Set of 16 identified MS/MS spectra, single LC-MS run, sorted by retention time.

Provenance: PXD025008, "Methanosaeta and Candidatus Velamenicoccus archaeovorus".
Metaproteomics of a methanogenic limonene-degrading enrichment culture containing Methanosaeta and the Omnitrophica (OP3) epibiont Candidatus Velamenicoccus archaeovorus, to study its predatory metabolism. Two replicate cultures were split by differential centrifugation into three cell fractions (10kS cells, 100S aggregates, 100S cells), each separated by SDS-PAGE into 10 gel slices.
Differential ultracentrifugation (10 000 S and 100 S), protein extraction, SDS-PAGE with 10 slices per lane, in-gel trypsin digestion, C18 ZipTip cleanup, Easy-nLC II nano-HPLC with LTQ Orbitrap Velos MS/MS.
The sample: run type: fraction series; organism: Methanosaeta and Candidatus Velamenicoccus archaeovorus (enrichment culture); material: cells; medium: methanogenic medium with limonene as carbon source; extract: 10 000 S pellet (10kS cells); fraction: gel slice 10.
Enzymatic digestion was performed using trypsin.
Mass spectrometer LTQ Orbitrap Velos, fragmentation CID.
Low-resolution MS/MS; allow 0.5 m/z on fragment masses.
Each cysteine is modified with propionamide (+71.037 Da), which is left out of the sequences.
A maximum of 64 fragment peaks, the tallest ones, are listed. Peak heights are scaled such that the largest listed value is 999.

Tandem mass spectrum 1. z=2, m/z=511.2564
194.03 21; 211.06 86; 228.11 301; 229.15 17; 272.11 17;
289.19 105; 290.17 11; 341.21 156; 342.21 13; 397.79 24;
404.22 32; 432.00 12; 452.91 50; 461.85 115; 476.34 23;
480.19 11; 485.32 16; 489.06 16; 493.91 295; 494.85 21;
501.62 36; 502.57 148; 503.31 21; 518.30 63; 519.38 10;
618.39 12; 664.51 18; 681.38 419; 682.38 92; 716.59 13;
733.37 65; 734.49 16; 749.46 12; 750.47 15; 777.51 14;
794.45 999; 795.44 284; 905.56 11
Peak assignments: 211.06 b2-NH3+, 228.11 b2+, 289.19 y2+, 341.21 b3+, 397.79 y6++, 404.22 y3+, 452.91 y7-H2O++, 461.85 y7++, 476.34 a4+, 502.57 precursor-H2O++, 518.30 y4+, 519.38 y4+ isotope, 618.39 b5+, 681.38 y5+, 682.38 y5+ isotope, 733.37 b6+, 734.49 b6+ isotope, 794.45 y6+, 795.44 y6+ isotope
Candidate sequences:
#1 VQLYNDNR (confidence 0.99)

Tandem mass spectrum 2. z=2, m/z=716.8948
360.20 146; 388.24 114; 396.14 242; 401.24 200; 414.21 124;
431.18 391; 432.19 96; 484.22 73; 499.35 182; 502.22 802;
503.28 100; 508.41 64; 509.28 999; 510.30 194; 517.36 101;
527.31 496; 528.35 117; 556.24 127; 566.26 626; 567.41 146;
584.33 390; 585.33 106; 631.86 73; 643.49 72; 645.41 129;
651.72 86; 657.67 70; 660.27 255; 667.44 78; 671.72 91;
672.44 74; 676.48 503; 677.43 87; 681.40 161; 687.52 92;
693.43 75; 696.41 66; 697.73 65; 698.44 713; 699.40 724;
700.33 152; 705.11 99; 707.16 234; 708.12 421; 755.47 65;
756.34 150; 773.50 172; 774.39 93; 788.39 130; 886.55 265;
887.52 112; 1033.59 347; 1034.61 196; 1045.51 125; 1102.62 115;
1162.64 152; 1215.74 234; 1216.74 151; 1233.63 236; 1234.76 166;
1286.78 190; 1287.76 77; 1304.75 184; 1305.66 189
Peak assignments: 388.24 y4+, 499.35 y5-H2O+, 508.41 y9-H2O++, 517.36 y5+, 643.49 b6-NH3+, 645.41 y6+, 708.12 precursor-H2O++, 755.47 y7-H2O+, 773.50 y7+, 774.39 y7+ isotope, 788.39 b7+, 886.55 y8+, 887.52 y8+ isotope, 1033.59 y9+, 1034.61 y9+ isotope, 1045.51 b9+, 1102.62 b10+, 1162.64 y10+, 1215.74 b11+, 1216.74 b11+ isotope, 1233.63 y11+, 1234.76 y11+ isotope, 1286.78 b12+, 1304.75 y12+, 1305.66 y12+ isotope
Candidate sequences:
#1 KAAEFIQQEGIAK (confidence 0.99)

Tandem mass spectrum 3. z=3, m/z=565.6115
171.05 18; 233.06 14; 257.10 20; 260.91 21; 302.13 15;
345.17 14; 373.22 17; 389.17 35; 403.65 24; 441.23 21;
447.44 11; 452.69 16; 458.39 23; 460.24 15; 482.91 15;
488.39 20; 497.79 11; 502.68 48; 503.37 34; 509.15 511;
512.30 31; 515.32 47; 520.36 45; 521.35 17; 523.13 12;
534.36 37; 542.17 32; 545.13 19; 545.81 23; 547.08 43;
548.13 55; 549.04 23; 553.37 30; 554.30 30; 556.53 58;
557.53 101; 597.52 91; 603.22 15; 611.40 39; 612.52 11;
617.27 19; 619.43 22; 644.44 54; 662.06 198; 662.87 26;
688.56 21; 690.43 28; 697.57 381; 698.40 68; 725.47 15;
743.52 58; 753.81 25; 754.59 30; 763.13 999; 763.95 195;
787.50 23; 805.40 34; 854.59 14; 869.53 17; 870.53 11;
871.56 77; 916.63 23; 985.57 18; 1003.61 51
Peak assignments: 509.15 y14+++, 597.52 y11++, 662.06 y12++, 697.57 y13++, 763.13 y14++
Candidate sequences:
#1 AVMAETQASSLKDMGR (confidence 0.99)

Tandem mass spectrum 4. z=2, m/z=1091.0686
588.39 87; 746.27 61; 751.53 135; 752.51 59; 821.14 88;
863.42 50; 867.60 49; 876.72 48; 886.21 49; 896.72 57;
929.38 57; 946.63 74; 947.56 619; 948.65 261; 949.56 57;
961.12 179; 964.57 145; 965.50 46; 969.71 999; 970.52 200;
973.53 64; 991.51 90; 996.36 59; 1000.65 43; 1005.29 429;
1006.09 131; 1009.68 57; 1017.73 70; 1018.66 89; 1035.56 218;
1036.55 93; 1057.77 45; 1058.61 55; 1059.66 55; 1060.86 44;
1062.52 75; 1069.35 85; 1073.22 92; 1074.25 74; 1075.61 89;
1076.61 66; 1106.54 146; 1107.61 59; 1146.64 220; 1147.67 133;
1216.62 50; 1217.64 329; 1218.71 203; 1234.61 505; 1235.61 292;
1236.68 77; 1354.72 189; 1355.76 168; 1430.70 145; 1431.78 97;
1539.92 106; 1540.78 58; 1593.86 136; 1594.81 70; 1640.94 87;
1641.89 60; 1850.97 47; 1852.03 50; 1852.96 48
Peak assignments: 588.39 y6+, 751.53 y7+, 752.51 y7+ isotope, 821.14 y16++, 946.63 b10-H2O+, 947.56 y9+, 948.65 y9+ isotope, 964.57 b10+, 965.50 b10+ isotope, 969.71 y19++, 1005.29 y20++, 1035.56 b11+, 1036.55 b11+ isotope, 1057.77 y10-H2O+, 1058.61 y10-NH3+, 1075.61 y10+, 1076.61 y10+ isotope, 1106.54 b12+, 1107.61 b12+ isotope, 1146.64 y11+, 1147.67 y11+ isotope, 1216.62 b13-H2O+, 1217.64 y12+, 1218.71 y12+ isotope, 1234.61 b13+, 1235.61 b13+ isotope, 1354.72 y13+, 1355.76 y13+ isotope, 1430.70 b15+, 1431.78 b15+ isotope, 1539.92 y15+, 1540.78 y15+ isotope, 1593.86 b16+, 1594.81 b16+ isotope, 1640.94 y16+, 1641.89 y16+ isotope, 1850.97 b19+, 1852.03 b19+ isotope
Candidate sequences:
#1 TAAPAETGQHAAQPVYGTVLAK (confidence 0.99)

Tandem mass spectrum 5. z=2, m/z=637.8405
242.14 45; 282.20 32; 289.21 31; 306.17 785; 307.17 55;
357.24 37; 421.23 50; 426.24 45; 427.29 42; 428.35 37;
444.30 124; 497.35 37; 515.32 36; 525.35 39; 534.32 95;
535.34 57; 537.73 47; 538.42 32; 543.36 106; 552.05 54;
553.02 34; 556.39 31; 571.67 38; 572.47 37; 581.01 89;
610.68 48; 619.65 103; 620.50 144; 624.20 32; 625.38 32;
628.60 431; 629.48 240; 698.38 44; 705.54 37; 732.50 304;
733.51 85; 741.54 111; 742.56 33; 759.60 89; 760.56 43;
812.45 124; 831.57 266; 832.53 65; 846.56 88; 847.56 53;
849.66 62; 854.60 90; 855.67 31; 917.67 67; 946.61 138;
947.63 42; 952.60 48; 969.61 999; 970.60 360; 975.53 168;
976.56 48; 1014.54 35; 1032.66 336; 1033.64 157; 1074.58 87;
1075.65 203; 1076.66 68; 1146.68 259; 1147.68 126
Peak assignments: 289.21 y2-NH3+, 306.17 y2+, 421.23 y3+, 426.24 b4-H2O+, 444.30 b4+, 515.32 a5+, 525.35 b5-H2O+, 534.32 y4+, 538.42 y9++, 543.36 b5+, 625.38 b6-NH3+, 628.60 precursor-H2O++, 732.50 y6+, 733.51 y6+ isotope, 741.54 b7+, 742.56 b7+ isotope, 831.57 y7+, 832.53 y7+ isotope, 854.60 b8+, 855.67 b8+ isotope, 946.61 y8+, 947.63 y8+ isotope, 952.60 b9-NH3+, 969.61 b9+, 970.60 b9+ isotope, 1075.65 y9+, 1076.66 y9+ isotope, 1146.68 y10+, 1147.68 y10+ isotope
Candidate sequences:
#1 KAEDVVVLDMR (confidence 0.99)

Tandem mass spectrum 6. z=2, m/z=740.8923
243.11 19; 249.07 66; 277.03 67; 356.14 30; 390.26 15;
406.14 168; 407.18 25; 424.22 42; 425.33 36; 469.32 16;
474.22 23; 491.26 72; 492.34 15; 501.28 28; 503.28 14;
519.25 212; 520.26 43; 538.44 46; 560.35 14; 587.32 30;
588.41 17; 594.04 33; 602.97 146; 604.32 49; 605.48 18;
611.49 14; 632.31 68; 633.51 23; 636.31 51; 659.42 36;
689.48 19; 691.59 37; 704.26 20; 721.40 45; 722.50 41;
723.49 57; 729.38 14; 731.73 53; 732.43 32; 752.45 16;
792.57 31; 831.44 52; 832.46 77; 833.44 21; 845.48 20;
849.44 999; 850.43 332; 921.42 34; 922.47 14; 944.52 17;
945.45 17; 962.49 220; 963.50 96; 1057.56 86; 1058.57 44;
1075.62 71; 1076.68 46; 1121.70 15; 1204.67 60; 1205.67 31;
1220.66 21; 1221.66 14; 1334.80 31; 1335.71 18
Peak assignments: 249.07 a2+, 277.03 b2+, 406.14 b3+, 424.22 y3+, 491.26 a4+, 501.28 b4-H2O+, 519.25 b4+, 520.26 b4+ isotope, 538.44 y9++, 602.97 y10++, 604.32 a5+, 632.31 b5+, 729.38 b6+, 831.44 y7-H2O+, 832.46 y7-NH3+, 833.44 y7-NH3+ isotope, 849.44 y7+, 850.43 y7+ isotope, 944.52 y8-H2O+, 962.49 y8+, 963.50 y8+ isotope, 1057.56 b9+, 1075.62 y9+, 1076.68 y9+ isotope, 1204.67 y10+, 1205.67 y10+ isotope, 1220.66 b10+, 1221.66 b10+ isotope, 1334.80 b11+, 1335.71 b11+ isotope
Candidate sequences:
#1 YLEIIPGRDYNK (confidence 0.99)

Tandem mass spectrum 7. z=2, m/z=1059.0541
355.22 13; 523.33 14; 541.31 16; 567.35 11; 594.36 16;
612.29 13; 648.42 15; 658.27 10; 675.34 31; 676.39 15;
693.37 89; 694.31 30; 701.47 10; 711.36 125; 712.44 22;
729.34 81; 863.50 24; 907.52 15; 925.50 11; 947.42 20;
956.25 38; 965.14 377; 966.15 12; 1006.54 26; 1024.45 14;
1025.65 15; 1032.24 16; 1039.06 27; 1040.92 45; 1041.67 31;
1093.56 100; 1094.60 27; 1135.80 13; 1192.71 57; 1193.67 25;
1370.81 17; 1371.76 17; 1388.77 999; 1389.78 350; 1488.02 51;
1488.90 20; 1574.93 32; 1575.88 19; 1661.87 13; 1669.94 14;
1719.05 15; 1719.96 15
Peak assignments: 648.42 y6+, 711.36 b8-H2O+, 712.44 b8-H2O+ isotope, 729.34 b8+, 863.50 y8+, 925.50 b10+, 947.42 y9-NH3+, 956.25 y19-H2O++, 965.14 y19++, 1006.54 b11-H2O+, 1093.56 y10+, 1094.60 y10+ isotope, 1192.71 y11+, 1193.67 y11+ isotope, 1388.77 y13+, 1389.78 y13+ isotope, 1488.02 y14+, 1488.90 y14+ isotope, 1574.93 y15+, 1575.88 y15+ isotope
Candidate sequences:
#1 TSPLGSSVPVVETSQAETTVK (confidence 0.99)

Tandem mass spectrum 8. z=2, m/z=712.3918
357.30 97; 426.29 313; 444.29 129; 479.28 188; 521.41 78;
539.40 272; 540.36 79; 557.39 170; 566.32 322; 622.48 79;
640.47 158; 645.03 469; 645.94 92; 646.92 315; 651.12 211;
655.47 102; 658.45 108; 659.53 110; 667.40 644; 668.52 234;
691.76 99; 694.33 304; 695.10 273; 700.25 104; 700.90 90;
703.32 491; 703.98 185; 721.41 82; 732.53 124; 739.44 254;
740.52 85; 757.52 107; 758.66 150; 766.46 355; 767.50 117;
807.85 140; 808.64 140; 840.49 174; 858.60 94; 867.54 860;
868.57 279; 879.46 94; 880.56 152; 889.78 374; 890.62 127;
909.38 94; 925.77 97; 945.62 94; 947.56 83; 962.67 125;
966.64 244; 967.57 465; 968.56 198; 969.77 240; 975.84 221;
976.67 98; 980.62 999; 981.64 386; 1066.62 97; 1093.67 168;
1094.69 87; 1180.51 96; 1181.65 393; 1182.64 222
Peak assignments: 426.29 b5-H2O+, 444.29 b5+, 479.28 y5+, 539.40 b6-H2O+, 557.39 b6+, 566.32 y6+, 640.47 b7-H2O+, 658.45 b7+, 667.40 y7+, 668.52 y7+ isotope, 703.32 precursor-H2O++, 739.44 b8-H2O+, 740.52 b8-H2O+ isotope, 757.52 b8+, 766.46 y8+, 767.50 y8+ isotope, 840.49 b9-H2O+, 858.60 b9+, 867.54 y9+, 868.57 y9+ isotope, 945.62 b10+, 980.62 y10+, 981.64 y10+ isotope, 1093.67 y11+, 1094.69 y11+ isotope
Candidate sequences:
#1 TGATILTVTSGGFAK (confidence 0.99)

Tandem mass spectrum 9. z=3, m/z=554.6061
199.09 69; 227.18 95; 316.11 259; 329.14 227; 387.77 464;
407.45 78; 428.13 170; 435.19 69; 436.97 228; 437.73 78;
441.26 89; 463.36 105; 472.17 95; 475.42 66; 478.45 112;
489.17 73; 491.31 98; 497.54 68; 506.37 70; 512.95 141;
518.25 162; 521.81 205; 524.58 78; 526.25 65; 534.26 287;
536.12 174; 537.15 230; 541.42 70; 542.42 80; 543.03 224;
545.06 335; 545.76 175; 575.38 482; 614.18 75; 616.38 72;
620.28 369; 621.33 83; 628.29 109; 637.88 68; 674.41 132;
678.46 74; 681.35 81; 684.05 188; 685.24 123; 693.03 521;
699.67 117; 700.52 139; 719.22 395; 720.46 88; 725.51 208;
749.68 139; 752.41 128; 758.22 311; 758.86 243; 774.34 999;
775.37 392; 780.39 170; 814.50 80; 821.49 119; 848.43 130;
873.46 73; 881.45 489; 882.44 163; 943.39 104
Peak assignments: 463.36 b9-H2O++, 472.17 b9++, 489.17 y8++, 521.81 b10++, 575.38 y10++, 614.18 b6+, 620.28 y5+, 621.33 y5+ isotope, 684.05 b13-H2O++, 693.03 b13++, 719.22 y6+ or y13++, 758.22 b14++, 814.50 b8+, 848.43 y7+, 943.39 b9+
Candidate sequences:
#1 QPSSLTAEEVDNIMK (confidence 0.90)

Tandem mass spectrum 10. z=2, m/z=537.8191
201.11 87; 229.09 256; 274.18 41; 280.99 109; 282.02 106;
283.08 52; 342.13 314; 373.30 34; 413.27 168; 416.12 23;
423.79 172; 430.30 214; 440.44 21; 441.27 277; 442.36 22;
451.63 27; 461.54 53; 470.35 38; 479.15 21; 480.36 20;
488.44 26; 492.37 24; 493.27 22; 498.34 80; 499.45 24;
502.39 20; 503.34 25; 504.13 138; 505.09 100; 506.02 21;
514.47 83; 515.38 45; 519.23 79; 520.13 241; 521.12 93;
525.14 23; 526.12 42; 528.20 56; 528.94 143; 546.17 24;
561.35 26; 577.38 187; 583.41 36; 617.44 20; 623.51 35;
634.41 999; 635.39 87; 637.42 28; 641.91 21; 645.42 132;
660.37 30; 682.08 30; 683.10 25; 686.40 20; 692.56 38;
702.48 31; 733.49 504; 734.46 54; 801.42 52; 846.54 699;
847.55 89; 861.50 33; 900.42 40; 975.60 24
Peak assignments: 201.11 a2+, 229.09 b2+, 274.18 y2+, 342.13 b3+, 373.30 y3+, 413.27 a4+ or y4-NH3+, 423.79 y8++, 430.30 y4+, 441.27 b4+, 442.36 b4+ isotope, 470.35 a5+, 488.44 y9++, 498.34 b5+, 499.45 b5+ isotope, 528.94 precursor-H2O++, 577.38 y5+, 634.41 y6+, 635.39 y6+ isotope, 645.42 b6+, 702.48 b7+, 733.49 y7+, 734.46 y7+ isotope, 801.42 b8+, 846.54 y8+, 847.55 y8+ isotope, 975.60 y9+
Candidate sequences:
#1 VELVGFGVVR (confidence 0.99)

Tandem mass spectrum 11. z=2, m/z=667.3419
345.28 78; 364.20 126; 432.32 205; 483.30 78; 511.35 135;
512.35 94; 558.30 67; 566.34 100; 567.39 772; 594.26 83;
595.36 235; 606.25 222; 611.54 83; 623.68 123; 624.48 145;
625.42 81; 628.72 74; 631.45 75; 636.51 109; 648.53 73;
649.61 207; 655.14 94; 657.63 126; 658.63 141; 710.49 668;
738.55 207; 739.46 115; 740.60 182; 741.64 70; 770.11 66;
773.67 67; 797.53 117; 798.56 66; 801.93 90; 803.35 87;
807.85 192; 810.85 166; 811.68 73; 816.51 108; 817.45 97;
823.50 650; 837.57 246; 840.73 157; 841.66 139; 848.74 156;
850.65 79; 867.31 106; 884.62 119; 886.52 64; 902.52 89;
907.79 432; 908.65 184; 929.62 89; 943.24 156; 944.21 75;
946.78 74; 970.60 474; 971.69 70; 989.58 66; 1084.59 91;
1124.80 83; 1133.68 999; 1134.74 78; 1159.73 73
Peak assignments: 345.28 y3+, 364.20 b3+, 432.32 y4+, 483.30 a4+, 511.35 b4+, 567.39 y9++, 595.36 y5+, 624.48 b5+, 658.63 precursor-H2O++, 710.49 y6+, 823.50 y7+, 902.52 b7+, 970.60 y8+, 971.69 y8+ isotope, 989.58 b8+, 1084.59 b9-H2O+, 1133.68 y9+, 1134.74 y9+ isotope, 1159.73 b10+
Candidate sequences:
#1 TVYFIDYSIGR (confidence 0.99)

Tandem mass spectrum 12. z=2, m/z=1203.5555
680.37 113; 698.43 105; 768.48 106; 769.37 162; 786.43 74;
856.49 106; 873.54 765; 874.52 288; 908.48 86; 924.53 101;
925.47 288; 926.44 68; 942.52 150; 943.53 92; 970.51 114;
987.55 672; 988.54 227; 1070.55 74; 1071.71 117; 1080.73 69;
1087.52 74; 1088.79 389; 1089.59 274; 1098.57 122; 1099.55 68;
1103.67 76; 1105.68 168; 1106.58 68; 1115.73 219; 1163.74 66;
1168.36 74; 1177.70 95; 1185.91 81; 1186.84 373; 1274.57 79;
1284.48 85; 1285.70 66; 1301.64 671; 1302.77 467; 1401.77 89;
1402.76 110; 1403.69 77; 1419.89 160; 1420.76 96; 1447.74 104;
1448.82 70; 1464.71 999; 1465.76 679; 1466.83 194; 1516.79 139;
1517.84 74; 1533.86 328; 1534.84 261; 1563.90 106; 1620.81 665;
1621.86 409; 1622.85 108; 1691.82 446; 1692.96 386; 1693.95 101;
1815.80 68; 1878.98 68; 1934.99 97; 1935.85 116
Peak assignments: 698.43 b6-NH3+, 768.48 b7-H2O+, 769.37 b7-NH3+, 786.43 b7+, 856.49 y8-NH3+, 873.54 y8+, 874.52 y8+ isotope, 924.53 b9-H2O+, 925.47 b9-NH3+, 926.44 b9-NH3+ isotope, 942.52 b9+, 943.53 b9+ isotope, 970.51 y9-NH3+, 987.55 y9+, 988.54 y9+ isotope, 1087.52 b10-H2O+, 1098.57 y10-NH3+, 1099.55 y10-NH3+ isotope, 1105.68 b10+, 1106.58 b10+ isotope, 1115.73 y10+, 1274.57 b11-NH3+, 1301.64 y11+, 1302.77 y11+ isotope, 1401.77 b12-H2O+, 1402.76 b12-NH3+, 1403.69 b12-NH3+ isotope, 1447.74 y12-NH3+, 1448.82 y12-NH3+ isotope, 1464.71 y12+, 1465.76 y12+ isotope, 1516.79 b13-NH3+, 1517.84 b13-NH3+ isotope, 1533.86 b13+, 1534.84 b13+ isotope, 1563.90 y13+, 1620.81 y14+, 1621.86 y14+ isotope, 1691.82 y15+, 1692.96 y15+ isotope, 1815.80 b16+, 1934.99 y17+, 1935.85 y17+ isotope
Candidate sequences:
#1 TQNQGWAGVYWQNPANNWGSK (confidence 0.99)

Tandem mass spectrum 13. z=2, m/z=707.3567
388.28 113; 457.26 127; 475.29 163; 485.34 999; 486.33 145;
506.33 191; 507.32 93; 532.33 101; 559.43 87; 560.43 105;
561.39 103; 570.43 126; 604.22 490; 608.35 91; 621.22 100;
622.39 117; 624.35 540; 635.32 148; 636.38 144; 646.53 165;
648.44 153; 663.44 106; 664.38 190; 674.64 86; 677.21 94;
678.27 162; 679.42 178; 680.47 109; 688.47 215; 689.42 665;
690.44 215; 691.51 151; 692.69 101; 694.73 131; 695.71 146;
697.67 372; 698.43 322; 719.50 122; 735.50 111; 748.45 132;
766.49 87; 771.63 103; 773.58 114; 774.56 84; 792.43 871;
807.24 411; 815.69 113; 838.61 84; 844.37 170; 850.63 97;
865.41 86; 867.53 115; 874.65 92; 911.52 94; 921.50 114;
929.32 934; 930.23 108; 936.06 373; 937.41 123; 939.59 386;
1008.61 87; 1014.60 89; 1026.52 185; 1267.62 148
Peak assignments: 388.28 y4+ or b3+, 457.26 b4-H2O+, 475.29 b4+, 485.34 y5+, 486.33 y5+ isotope, 570.43 y11++, 604.22 b5-H2O+, 622.39 b5+, 648.44 y6+, 748.45 b7-H2O+, 766.49 b7+, 792.43 y8+, 911.52 b8-H2O+, 921.50 y9-H2O+, 929.32 b8+, 930.23 b8+ isotope, 939.59 y9+, 1026.52 y10+ or b9+, 1267.62 b12+
Candidate sequences:
#1 (-17.03)-QYLSFSGYPAGLK (confidence 0.99)

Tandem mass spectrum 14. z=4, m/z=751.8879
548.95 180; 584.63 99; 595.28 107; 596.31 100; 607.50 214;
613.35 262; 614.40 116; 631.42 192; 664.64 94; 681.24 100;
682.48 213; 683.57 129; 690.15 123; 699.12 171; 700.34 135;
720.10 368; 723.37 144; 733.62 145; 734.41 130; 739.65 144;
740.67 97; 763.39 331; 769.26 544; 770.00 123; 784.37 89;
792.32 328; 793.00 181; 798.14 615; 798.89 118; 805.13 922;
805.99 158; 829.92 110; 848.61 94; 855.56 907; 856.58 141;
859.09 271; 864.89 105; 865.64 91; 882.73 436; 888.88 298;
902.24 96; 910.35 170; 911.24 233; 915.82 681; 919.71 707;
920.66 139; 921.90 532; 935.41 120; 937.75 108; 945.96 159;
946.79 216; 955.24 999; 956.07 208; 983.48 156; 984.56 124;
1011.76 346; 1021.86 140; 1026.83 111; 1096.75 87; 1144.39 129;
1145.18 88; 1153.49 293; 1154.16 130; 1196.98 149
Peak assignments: 613.35 b6+, 614.40 b6+ isotope, 699.12 b13++, 720.10 y12++, 769.26 y20+++, 798.14 y21+++, 805.13 y14++, 855.56 y15++, 919.71 y16++, 921.90 y25+++, 955.24 y17++, 983.48 b9+, 984.56 b9+ isotope, 1011.76 y18++, 1096.75 b10+
Candidate sequences:
#1 IEVASLSPWLAQTVADM(+15.99)LTEGFQEKPK (confidence 0.90)

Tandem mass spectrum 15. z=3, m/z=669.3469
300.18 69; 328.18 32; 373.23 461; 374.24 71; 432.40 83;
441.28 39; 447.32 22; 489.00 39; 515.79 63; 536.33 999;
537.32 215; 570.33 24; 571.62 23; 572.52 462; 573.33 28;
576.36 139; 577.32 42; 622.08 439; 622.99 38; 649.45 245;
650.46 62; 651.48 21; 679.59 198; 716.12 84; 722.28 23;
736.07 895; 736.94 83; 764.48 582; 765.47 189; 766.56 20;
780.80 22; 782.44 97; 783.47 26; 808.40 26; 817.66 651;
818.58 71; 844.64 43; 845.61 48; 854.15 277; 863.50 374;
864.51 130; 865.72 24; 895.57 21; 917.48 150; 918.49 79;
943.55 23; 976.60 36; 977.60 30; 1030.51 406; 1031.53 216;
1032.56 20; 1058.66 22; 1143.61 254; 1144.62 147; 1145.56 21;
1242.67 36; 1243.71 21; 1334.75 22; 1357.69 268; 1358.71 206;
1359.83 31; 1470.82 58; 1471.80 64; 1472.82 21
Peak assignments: 300.18 b2+, 373.23 y3+, 374.24 y3+ isotope, 432.40 y7++, 447.32 b3+, 489.00 y8++, 515.79 b8++, 536.33 y4+, 537.32 y4+ isotope, 572.52 b9++, 576.36 b4+, 577.32 b4+ isotope, 622.08 b10++, 649.45 y5+, 650.46 y5+ isotope, 679.59 b11++, 716.12 y12++, 736.07 b12++, 764.48 y6+, 765.47 y6+ isotope, 808.40 b13-H2O++, 817.66 b13++, 854.15 y14++, 863.50 y7+, 864.51 y7+ isotope, 917.48 b7+, 918.49 b7+ isotope, 976.60 y8+, 1030.51 b8+, 1031.53 b8+ isotope, 1143.61 b9+, 1144.62 b9+ isotope, 1242.67 b10+, 1243.71 b10+ isotope, 1357.69 b11+, 1358.71 b11+ isotope, 1470.82 b12+, 1471.80 b12+ isotope
Candidate sequences:
#1 LWFEPDEIIVDLYPTR (confidence 0.99)

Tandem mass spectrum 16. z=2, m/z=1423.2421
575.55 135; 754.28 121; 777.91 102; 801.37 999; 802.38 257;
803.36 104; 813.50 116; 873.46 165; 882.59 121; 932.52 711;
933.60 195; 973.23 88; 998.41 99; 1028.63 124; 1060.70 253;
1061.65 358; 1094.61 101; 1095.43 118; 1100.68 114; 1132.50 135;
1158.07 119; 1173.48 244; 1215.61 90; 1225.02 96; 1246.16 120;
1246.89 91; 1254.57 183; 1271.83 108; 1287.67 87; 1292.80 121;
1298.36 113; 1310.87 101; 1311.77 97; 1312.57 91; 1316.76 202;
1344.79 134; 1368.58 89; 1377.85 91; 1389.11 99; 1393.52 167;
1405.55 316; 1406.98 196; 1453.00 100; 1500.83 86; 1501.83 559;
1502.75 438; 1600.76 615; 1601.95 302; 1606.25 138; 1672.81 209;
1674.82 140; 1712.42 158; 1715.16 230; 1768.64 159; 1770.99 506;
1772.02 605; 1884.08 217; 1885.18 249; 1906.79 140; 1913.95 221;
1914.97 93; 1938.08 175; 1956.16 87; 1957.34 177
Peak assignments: 575.55 y4+, 801.37 y6+, 802.38 y6+ isotope, 873.46 b8-H2O+, 932.52 y7+, 933.60 y7+ isotope, 1060.70 y8+, 1132.50 b11+, 1173.48 y9+, 1344.79 b13+, 1501.83 y12+, 1502.75 y12+ isotope, 1600.76 y13+, 1601.95 y13+ isotope, 1672.81 b16+, 1770.99 y15+, 1772.02 y15+ isotope, 1884.08 y16+, 1885.18 y16+ isotope, 1913.95 b18+, 1914.97 b18+ isotope, 1938.08 y17-NH3+
Candidate sequences:
#1 ISESDPVYAIGIVSQLLQMPEWTLR (confidence 0.99)